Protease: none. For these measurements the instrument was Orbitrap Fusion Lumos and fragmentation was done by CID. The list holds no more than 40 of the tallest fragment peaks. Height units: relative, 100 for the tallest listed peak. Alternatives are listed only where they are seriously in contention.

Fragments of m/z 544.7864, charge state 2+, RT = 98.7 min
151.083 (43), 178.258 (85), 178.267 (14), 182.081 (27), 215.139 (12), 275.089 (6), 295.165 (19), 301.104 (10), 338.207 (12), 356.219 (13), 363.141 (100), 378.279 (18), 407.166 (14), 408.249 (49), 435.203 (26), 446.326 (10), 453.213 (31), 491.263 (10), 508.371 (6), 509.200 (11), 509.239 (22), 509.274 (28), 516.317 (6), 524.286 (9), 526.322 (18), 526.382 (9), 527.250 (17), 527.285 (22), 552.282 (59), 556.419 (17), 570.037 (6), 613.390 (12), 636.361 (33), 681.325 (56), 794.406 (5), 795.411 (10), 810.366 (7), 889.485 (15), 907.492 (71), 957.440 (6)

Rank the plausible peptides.
SFAFVELLY
Assignment confidence: high
Also possible: n/a

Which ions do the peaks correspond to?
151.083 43 ?
178.258 85 ?
178.267 14 ?
182.081 27 y1
215.139 12 ?
275.089 6 ?
295.165 19 y2
301.104 10 ?
338.207 12 int. ELL-H2O
356.219 13 int. ELL
363.141 100 ?
378.279 18 ?
407.166 14 ?
408.249 49 y3
435.203 26 b4-H2O
446.326 10 ?
453.213 31 b4
491.263 10 ?
508.371 6 ?
509.200 11 ?
509.239 22 ?
509.274 28 ?
516.317 6 ?
524.286 9 a5
526.322 18 ?
526.382 9 ?
527.250 17 ?
527.285 22 ?
552.282 59 b5
556.419 17 ?
570.037 6 ?
613.390 12 ?
636.361 33 y5
681.325 56 b6
794.406 5 b7
795.411 10 ?
810.366 7 ?
889.485 15 b8-H2O
907.492 71 b8
957.440 6 ?

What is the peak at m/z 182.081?
For m/z 182.081, the assignment is y1: the last residue (Y), charge 1+.

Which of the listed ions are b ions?
b4, b5, b6, b7 and b8.

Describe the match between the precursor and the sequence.
With a calculated m/z of 544.7868, the error comes to -0.7 ppm.